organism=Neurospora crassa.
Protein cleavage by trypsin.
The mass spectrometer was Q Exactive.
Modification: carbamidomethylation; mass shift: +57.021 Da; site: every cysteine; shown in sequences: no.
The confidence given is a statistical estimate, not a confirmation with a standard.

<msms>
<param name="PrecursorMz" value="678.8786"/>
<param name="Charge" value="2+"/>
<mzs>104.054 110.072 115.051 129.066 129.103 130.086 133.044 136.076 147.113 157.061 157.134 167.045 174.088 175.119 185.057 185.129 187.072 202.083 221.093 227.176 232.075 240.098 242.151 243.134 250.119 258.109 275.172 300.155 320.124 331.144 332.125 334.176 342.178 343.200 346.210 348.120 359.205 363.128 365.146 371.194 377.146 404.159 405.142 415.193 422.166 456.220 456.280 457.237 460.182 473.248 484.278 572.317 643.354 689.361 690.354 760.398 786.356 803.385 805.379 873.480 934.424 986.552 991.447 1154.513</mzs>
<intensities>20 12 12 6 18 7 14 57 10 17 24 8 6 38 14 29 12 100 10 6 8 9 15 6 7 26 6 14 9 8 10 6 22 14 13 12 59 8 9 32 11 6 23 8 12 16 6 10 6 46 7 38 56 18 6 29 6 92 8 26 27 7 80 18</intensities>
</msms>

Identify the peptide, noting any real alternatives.
IAGEIIASQQAQK
P(correct): 0.99

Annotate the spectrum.
147.113	y1
275.172	y2
346.210	y3
689.361	y6
760.398	y7
873.480	y8
185.129	b2
242.151	b3
371.194	b4
484.278	b5
129.103	y1-H2O
130.086	y1-NH3
457.237	y4-NH3
157.134	a2
343.200	a4
456.280	a5

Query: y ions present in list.
y1, y2, y3, y6, y7 and y8.

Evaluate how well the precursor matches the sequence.
That is an error of +1.3 ppm, since the calculated m/z is 678.8777.

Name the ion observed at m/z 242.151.
The annotation at m/z 242.151 is b3, which stands for the first 3 residues (IAG), charge 1+.